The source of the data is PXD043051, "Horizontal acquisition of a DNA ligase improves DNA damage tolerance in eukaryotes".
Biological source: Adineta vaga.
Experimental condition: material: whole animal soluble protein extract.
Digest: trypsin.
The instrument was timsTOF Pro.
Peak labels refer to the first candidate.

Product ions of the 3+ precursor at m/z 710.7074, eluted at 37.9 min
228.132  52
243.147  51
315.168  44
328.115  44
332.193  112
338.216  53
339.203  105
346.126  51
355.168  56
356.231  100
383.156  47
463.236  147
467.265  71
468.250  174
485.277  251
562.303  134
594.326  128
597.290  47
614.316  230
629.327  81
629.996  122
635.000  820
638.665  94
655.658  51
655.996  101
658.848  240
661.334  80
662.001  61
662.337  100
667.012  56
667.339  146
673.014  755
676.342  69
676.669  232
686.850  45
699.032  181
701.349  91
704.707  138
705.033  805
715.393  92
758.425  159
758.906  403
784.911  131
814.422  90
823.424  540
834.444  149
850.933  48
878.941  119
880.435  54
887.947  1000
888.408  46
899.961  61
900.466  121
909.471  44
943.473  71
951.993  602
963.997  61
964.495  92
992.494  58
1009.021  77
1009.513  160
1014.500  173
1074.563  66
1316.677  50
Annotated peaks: none made
Best candidate: unassigned
Measured neutral mass: 2129.100 Da